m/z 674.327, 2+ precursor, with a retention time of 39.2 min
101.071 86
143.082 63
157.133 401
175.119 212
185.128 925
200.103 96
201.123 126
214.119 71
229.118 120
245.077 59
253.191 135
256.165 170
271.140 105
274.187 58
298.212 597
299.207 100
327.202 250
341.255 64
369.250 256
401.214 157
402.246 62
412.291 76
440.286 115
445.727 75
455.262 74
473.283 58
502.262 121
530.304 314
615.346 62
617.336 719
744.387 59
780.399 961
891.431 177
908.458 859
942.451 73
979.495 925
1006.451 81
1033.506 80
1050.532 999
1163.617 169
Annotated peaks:
  175.119 y1
  401.214 y3
  502.262 y4
  615.346 y5
  744.387 y6
  891.431 y7
  1006.451 y8
  229.118 b2
  942.451 y8-CH4SO
  201.123 a2
Assignment: EVIDM[Oxidation]ELTPER (90%)
Modifications: oxidation on M5
Formula: C56H94N14O22S
Monoisotopic mass: 1346.6388 Da
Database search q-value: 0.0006
Protein: E3 ubiquitin-protein ligase RNF213 (Rnf213, E9Q555)
Location: 2098-2108
Organism: Mus musculus
Neutral mass: 1346.639 Da
Residues the ladder does not order: E1-V2, P9-E10
Probably mixed in: ALIAAQYSGAQVR (2+, m/z 674.37): b2 185.128, y2 274.187, b3 298.212, b4 369.250, y3 402.246, b5 440.286, y4 473.283, y5 530.304, y6 617.336, y7 780.399, y8 908.458, y9 979.495, y10 1050.532, y11 1163.617

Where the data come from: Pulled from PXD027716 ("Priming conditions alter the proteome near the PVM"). Sample from Mus musculus. The sample: strain: T. gondii ME49 expressing GFP and luciferase; material: bone marrow-derived dendritic cells; treatment: Toxoplasma gondii infection; time: 2 h post-infection. Protein digestion was performed with trypsin. Fragmentation by HCD; spectra measured on Q Exactive HF.